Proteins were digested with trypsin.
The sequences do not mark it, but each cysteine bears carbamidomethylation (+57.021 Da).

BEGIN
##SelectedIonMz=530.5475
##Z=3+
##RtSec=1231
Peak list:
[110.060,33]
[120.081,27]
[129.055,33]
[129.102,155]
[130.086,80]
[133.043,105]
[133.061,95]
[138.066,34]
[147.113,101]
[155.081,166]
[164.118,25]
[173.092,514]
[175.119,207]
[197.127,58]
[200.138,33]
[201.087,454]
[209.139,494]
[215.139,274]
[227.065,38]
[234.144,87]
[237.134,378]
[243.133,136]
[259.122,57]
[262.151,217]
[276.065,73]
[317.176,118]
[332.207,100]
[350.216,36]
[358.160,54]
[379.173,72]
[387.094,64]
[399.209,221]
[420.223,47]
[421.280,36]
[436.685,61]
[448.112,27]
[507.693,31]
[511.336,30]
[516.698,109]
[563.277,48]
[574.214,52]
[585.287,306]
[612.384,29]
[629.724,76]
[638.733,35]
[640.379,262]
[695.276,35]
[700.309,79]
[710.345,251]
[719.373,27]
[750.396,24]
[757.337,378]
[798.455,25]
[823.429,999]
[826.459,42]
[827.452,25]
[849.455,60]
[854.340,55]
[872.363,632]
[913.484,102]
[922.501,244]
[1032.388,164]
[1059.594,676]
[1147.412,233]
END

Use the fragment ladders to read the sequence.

The precursor ion (m/z 530.5475, charge 3+) has a neutral mass of 1588.621 Da.

y-ion ladder, read starting at the C-terminus, from H2O plus a proton (19.018):
y1 175.119: +156.101 = R
y2 262.151: +87.032 = S
y3 399.209: +137.058 = H
y4 585.287: +186.078 = W
y5 700.309: +115.022 = D
y6 757.337: +57.028 = G
y7 872.363: +115.026 = a gap consistent with D
y8 1032.388: +160.025 = C(+57.02)
y9 1147.412: +115.024 = D
MH+ exceeds the last y ion by 442.22, corresponding to a gap, not read here

From these steps alone: [442.22]DC[115.026]GDWHSR.

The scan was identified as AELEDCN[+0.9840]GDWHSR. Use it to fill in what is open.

442.22 Da is AELE, whose residues add up to 442.206.
115.026 Da is N[+0.9840], whose residues add up to 115.027.
Total: 1588.621 Da calculated, 1588.621 Da from the precursor.

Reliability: 99%
Labelled peaks: imm. C(cam) 133.043 | a2 173.092 | y1 175.119 | b2 201.087 | EL-28 internal 215.139 | EL internal 243.133 | y2 262.151 | DC internal 276.065 | LED internal 358.160 | y6^2+ 379.173 | y3 399.209 | y7^2+ 436.685 | DCN[+0.9840]G internal 448.112 | y8-18^2+ 507.693 | y8^2+ 516.698 | y9^2+ 574.214 | y4 585.287 | y10-18^2+ 629.724 | y10^2+ 638.733 | y11^2+ 695.276 | y5 700.309 | y6 757.337 | y7 872.363 | y8 1032.388 | y9 1147.412